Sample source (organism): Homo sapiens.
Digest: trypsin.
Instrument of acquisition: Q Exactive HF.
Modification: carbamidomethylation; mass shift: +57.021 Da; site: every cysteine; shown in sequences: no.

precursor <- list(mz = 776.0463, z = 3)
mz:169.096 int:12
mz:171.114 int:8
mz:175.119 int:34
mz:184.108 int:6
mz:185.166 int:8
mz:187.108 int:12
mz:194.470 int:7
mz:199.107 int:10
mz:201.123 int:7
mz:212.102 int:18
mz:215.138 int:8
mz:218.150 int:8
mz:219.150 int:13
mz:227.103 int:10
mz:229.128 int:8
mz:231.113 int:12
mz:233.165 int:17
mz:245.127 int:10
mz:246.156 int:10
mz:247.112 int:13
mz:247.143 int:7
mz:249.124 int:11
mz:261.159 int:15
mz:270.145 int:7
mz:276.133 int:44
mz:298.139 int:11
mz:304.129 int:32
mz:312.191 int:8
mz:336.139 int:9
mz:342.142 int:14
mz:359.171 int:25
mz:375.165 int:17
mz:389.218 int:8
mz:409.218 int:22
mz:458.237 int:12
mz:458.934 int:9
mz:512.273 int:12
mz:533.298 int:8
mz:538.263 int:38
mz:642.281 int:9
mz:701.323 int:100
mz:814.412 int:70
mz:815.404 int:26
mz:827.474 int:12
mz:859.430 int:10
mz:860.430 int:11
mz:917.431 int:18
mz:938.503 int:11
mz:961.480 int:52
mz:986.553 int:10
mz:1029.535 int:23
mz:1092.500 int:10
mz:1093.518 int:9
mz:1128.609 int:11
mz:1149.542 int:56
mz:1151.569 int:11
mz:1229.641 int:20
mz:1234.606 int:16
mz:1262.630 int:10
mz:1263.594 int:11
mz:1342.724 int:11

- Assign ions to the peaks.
  171.11 (int(LG)); 175.12 (y(1)); 219.15 (int(VF-28)); 229.13 (y(2)-17); 233.17 (int(FL-28)); 246.16 (y(2)); 247.14 (int(VF)); 261.16 (int(FL)); 276.13 (a(2)); 304.13 (b(2)); 336.14 (int(GMF)); 375.17 (b(3)); 409.22 (y(3)); 538.26 (y(4)); 701.32 (y(5)); 814.41 (y(6)); 917.43 (b(8)); 961.48 (y(7)); 1092.50 (y(8)); 1093.52 (y(18)^2); 1149.54 (y(9)); 1234.61 (b(11)); 1262.63 (y(10))

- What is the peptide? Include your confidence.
  (+26.02)-NYAEAKDVFLGMFLYEYAR (prob. 90%)

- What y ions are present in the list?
  y1, y2, y3, y4, y5, y6, y7, y8, y9, y10 and y18.